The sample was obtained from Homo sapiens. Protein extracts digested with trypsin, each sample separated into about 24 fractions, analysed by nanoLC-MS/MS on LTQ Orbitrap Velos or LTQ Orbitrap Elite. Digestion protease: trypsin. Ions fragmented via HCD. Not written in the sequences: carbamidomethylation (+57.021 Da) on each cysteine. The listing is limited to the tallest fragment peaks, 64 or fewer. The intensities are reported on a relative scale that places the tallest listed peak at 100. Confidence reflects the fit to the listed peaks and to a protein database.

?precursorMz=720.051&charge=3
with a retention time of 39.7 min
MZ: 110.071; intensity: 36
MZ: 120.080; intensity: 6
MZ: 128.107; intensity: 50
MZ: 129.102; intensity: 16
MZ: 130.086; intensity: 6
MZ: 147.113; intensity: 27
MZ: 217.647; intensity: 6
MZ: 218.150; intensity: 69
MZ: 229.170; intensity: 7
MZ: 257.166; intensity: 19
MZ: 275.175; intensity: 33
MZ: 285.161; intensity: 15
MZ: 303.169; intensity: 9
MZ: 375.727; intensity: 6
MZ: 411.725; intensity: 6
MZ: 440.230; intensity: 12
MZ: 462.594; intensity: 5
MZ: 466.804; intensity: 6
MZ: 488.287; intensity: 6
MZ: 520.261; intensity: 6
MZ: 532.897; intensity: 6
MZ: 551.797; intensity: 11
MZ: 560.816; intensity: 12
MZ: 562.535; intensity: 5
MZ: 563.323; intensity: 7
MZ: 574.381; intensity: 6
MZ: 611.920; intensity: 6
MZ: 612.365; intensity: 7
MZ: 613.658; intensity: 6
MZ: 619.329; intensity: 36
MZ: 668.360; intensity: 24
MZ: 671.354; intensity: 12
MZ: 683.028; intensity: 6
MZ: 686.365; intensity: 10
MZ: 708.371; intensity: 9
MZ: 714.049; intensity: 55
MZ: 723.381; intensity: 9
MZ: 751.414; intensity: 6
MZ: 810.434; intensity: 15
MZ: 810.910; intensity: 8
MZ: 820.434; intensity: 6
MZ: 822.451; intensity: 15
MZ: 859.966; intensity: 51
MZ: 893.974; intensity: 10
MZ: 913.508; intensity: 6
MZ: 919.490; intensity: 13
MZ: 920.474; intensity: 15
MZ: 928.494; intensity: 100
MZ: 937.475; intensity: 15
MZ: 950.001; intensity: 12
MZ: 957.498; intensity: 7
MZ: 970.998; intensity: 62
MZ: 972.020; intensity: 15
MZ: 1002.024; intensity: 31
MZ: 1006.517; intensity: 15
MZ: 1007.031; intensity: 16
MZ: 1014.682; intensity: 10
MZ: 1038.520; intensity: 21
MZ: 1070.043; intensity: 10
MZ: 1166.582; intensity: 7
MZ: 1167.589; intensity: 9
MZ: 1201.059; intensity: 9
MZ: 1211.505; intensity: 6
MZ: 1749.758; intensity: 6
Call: (ac)-LFHVRPVTQTDVYRADAK - near certain, 99%
Elemental formula: C97H152N28O28
Theoretical neutral mass: 2157.1331 Da
Explained intensity: 70%
Protein: Rho-associated protein kinase 2 (ROCK2, O75116)
Residues: 1205-1222
Observed mass: 2157.131 Da
What each peak is: 110.071: imm H, 120.080: imm F, 128.107: a1, 129.102: y1-H2O, 130.086: y1-NH3, 147.113: y1, 218.150: y2, 275.175: a2, 285.161: b2-H2O, 303.169: b2, 411.725: y7(2+), 440.230: b3, 560.816: b9(2+), 619.329: y16(3+), 714.049: parent-H2O(3+), 723.381: y6, 810.434: y14(2+), 822.451: y7, 859.966: y15(2+), 919.490: y16-H2O(2+), 928.494: y16(2+), 937.475: y8, 970.998: b16(2+), 1002.024: y17(2+), 1006.517: b17(2+), 1038.520: y9, 1166.582: y10, 1167.589: y10 M+1